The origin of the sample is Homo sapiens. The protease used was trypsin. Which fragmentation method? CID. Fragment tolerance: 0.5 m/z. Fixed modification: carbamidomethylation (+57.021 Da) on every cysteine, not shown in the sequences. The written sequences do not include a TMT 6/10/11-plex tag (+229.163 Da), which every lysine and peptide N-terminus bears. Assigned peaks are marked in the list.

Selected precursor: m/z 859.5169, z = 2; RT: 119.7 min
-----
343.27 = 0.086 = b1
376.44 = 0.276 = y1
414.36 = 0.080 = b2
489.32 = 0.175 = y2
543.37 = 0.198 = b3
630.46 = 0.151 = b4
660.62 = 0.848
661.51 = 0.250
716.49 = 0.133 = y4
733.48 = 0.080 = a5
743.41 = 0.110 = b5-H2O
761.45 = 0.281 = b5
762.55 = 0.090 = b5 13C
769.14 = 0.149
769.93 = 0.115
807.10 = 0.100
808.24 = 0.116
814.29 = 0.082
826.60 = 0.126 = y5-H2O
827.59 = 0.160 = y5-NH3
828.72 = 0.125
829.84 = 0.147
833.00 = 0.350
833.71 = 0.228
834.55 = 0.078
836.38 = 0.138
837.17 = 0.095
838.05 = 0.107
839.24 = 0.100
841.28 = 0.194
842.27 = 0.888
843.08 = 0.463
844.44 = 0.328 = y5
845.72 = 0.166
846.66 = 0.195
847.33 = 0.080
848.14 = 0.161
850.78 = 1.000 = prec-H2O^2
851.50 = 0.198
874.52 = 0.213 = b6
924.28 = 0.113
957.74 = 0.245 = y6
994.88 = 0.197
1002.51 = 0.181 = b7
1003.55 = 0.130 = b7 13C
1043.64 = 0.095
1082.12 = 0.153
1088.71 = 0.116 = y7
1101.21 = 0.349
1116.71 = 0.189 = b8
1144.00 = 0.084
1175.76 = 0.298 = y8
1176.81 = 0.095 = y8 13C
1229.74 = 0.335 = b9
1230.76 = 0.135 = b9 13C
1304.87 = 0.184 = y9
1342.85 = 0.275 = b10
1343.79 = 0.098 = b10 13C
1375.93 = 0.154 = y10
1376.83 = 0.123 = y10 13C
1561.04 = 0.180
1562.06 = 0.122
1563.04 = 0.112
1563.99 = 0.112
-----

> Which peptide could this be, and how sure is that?
LAESMIQNLIK
ID confidence: 99%

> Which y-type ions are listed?
y1, y2, y4, y5, y6, y7, y8, y9 and y10.

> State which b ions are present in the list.
b1, b2, b3, b4, b5, b6, b7, b8, b9 and b10.

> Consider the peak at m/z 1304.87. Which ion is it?
The signal at m/z 1304.87 corresponds to y9, namely the last 9 residues (ESMIQNLIK), charge 1+.